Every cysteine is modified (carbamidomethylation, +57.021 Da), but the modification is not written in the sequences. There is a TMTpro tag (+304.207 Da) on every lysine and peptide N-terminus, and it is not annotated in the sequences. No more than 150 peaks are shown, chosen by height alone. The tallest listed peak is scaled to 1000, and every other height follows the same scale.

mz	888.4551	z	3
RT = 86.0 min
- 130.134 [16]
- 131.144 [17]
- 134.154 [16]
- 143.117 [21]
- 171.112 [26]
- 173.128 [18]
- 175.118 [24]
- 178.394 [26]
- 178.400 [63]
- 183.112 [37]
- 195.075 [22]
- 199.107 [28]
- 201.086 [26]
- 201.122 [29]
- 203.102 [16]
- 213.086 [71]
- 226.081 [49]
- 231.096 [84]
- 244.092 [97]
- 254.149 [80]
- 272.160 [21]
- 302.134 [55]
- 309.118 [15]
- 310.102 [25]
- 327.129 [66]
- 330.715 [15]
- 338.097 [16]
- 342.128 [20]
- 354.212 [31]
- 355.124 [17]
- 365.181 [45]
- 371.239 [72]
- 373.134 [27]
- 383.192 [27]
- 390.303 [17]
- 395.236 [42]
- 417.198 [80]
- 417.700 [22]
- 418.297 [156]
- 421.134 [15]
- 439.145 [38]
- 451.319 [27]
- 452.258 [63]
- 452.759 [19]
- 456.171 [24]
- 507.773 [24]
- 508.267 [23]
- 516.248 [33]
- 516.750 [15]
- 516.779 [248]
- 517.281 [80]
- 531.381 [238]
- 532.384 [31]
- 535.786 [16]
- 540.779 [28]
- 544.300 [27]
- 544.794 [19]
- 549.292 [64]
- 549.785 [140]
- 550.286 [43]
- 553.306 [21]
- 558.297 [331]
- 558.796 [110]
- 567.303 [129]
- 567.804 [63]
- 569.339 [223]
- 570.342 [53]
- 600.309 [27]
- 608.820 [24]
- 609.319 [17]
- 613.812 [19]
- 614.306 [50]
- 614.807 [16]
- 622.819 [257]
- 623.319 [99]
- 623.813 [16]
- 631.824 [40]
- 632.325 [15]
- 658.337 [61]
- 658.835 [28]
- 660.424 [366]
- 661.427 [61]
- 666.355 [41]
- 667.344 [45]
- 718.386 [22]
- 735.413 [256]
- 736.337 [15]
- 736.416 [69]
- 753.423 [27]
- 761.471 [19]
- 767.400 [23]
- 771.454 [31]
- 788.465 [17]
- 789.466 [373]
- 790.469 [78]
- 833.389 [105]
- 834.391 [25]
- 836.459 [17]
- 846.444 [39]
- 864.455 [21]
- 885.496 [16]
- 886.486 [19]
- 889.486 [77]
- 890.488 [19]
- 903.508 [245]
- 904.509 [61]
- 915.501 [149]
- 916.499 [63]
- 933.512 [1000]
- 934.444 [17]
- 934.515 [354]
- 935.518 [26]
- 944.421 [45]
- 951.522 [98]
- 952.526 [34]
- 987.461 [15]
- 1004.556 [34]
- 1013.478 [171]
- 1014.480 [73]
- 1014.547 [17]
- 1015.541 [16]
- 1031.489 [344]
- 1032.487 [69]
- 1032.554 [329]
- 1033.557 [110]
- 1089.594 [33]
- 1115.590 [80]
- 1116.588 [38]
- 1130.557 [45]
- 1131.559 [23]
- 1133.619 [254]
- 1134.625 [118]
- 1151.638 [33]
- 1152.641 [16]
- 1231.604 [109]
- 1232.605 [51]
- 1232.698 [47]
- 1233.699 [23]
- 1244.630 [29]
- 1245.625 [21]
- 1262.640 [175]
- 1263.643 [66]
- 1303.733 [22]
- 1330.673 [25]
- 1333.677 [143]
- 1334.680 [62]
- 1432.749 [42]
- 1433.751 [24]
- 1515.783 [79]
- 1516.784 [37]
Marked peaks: tag reporter (130.134) | tag reporter (131.144) | tag reporter (134.154) | int(AV-28) (143.117) | int(AV) (171.112) | int(VT-28) (173.128) | y_1 (175.118) | int(VT-18) (183.112) | int(PT) (199.107) | int(EA) (201.086) | int(VT) (201.122) | int(ET-28) (203.102) | int(ET-18) (213.086) | int(EN-18) (226.081) | int(ET) (231.096) | int(EN) (244.092) | int(AVT-18) (254.149) | int(AVT) (272.160) | int(TEA) (302.134) | y_3-17 (354.212) | int(EEN-18) (355.124) | y_3 (371.239) | int(EEN) (373.134) | a_1 (390.303) | y_7(2+) (417.198) | y_7(2+) isotope (417.700) | b_1 (418.297) | y_9(2+) (516.248) | y_9(2+) isotope (516.750) | b_2 (531.381) | b_2 isotope (532.384) | y_5 (569.339) | y_5 isotope (570.342) | b_3 (660.424) | b_3 isotope (661.427) | y_7-98 (735.413) | y_6 (736.337) | y_7-98 isotope (736.416) | a_4 (761.471) | b_4-18 (771.454) | b_4 (789.466) | b_4 isotope (790.469) | y_7 (833.389) | y_7 isotope (834.391) | y_8-98 (836.459) | b_5-18 (885.496) | b_5-17 (886.486) | b_5 (903.508) | b_5 isotope (904.509) | y_9-98 (933.512) | y_8 (934.444) | y_9-98 isotope (934.515) | y_9-98 2nd isotope (935.518) | a_6 (1004.556) | y_9-18 (1013.478) | y_9-18 isotope (1014.480) | b_6-18 (1014.547) | b_6-18 isotope (1015.541) | y_9 (1031.489) | y_9 isotope (1032.487) | b_6 (1032.554) | b_6 isotope (1033.557) | b_7-18 (1115.590) | b_7-18 isotope (1116.588) | y_10 (1130.557) | y_10 isotope (1131.559) | y_11 (1231.604) | y_11 isotope (1232.605) | y_12-98 (1232.698) | y_12-98 isotope (1233.699) | b_8-18 (1244.630) | b_8-18 isotope (1245.625) | b_8 (1262.640) | b_8 isotope (1263.643) | y_13-98 (1303.733) | y_12 (1330.673) | b_9 (1333.677) | b_9 isotope (1334.680) | b_10 (1432.749) | b_10 isotope (1433.751) | b_11-18 (1515.783) | b_11-18 isotope (1516.784)
Ranked matches:
1. LLEENETEAVTVPTPS[Phospho]PTPVR (prob. 0.98)
Modifications: phosphorylation on S16
Molecular formula: C107[13C]7H189N26[15N]2O42P
Theoretical neutral mass: 2662.3427 Da
Backbone bonds with an ion: 17 of 20
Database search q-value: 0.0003
Protein match: BAR/IMD domain-containing adapter protein 2-like 1 (BAIAP2L1, Q9UHR4)
Protein positions: 399-419
Species: Homo sapiens

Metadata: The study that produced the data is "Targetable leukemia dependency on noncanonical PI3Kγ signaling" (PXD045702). Sampled organism(s): Homo sapiens. The sample: extract: phosphopeptide enrichment (Fe-NTA). Protein cleavage by trypsin. Instrument used: Orbitrap Fusion Lumos. Fragmentation used: HCD.